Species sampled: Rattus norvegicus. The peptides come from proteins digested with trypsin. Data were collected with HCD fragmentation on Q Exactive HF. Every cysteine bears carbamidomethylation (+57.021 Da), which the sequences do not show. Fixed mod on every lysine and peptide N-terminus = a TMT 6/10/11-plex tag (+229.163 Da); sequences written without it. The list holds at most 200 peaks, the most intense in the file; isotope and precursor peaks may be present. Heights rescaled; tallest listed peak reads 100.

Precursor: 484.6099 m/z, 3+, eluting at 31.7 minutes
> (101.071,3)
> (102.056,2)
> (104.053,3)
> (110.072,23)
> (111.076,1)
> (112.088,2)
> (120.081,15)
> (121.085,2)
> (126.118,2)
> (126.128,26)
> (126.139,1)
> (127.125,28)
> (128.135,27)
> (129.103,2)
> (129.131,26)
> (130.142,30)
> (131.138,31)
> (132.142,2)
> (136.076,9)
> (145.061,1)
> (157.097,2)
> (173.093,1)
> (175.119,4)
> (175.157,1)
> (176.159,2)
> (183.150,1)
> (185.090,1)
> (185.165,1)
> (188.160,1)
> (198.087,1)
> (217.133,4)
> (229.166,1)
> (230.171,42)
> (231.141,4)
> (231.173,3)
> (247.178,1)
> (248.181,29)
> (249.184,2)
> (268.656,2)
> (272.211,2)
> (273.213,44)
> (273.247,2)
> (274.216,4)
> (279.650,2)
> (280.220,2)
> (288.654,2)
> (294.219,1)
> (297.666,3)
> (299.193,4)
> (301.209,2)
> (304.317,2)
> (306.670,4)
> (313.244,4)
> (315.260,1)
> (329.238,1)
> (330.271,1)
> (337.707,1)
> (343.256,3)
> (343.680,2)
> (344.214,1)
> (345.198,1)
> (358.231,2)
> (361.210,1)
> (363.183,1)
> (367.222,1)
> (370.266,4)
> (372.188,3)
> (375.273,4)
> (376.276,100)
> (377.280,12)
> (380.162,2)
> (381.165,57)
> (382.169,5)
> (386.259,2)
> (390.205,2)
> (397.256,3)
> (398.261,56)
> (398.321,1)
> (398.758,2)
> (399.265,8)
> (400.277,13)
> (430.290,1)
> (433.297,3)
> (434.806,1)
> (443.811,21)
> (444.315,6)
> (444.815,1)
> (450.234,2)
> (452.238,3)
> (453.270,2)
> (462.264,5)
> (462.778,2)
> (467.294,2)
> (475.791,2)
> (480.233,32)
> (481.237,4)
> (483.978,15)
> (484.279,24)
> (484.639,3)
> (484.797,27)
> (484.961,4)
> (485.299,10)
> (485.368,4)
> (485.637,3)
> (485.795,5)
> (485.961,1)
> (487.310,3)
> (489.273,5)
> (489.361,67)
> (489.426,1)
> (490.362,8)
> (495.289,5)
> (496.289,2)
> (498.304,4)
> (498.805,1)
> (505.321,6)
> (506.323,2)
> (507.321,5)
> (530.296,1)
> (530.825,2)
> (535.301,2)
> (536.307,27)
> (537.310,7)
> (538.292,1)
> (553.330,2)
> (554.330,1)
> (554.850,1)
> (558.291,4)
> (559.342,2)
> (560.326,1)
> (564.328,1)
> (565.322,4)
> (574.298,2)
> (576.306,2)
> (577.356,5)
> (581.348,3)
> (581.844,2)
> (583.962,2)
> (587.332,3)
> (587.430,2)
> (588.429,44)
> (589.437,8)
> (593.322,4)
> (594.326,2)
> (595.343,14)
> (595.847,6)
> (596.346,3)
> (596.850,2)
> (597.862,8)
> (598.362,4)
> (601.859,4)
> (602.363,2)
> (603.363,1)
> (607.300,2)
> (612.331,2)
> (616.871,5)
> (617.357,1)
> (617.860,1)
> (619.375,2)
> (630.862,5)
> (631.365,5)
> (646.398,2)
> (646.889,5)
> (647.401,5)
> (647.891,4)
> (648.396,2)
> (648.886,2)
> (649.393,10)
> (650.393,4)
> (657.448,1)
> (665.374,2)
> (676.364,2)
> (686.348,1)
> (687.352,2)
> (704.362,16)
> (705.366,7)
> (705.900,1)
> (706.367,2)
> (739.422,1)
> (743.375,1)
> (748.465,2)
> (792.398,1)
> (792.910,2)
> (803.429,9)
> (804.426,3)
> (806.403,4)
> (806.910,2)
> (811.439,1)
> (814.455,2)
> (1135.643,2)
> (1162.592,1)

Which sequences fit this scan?
1. CVSQVICK, probability 99%

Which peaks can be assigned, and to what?
101.071 (Imm-Q), 126.118 (reporter), 126.128 (reporter), 127.125 (reporter), 128.135 (reporter), 129.131 (reporter), 130.142 (reporter), 131.138 (reporter), 132.142 (reporter M+1), 230.171 (whole tag), 231.173 (whole tag M+1), 268.656 (y2++), 376.276 (y1), 377.280 (y1 M+1), 390.205 (b1), 489.273 (b2), 536.307 (y2), 537.310 (y2 M+1), 558.291 (b3-H2O), 576.306 (b3), 649.393 (y3), 650.393 (y3 M+1), 676.364 (a4), 686.348 (b4-H2O), 704.362 (b4), 705.366 (b4 M+1), 706.367 (b4 M+2), 748.465 (y4), 803.429 (b5), 804.426 (b5 M+1)

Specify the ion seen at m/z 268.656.
m/z 268.656 is y2++: the last 2 residues (CK), charge 2+.